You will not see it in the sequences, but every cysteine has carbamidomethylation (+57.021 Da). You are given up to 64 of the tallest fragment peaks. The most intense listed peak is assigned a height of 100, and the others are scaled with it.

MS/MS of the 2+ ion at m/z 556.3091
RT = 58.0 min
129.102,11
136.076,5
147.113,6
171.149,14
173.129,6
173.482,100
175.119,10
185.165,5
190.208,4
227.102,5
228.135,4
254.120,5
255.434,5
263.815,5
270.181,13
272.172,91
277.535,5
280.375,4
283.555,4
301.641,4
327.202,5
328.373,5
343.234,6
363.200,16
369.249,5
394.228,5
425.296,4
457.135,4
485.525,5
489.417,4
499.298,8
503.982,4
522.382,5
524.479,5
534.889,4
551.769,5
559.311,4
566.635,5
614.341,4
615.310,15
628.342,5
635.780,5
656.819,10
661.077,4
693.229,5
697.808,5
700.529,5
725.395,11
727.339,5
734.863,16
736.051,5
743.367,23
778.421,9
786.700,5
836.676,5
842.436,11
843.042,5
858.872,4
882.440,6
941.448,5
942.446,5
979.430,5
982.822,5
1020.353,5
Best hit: VGIVQVEDPR
Confidence: 0.99
PTMs: none
Error: +0.3 ppm
Protein: Obg-like ATPase 1 (CHLRE_13g562150v5, A0A2K3CYZ7)
Taxon: Chlamydomonas reinhardtii
Stretches of unproven order: V1-I3, V6-D8
Marked peaks:
- a2, 129.102
- y1, 175.119
- b3, 270.181
- y2, 272.172
- VQV internal, 327.202
- b4, 369.249
- y5, 615.310
- y6, 743.367
- y7, 842.436

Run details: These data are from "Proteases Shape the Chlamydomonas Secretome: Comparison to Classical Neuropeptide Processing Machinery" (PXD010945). This sample is of Chlamydomonas reinhardtii origin. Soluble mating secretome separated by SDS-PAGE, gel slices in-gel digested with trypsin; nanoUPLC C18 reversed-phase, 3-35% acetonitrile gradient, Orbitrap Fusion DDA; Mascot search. Protein cleavage by trypsin. The instrument was Orbitrap Fusion, and the fragmentation method was HCD.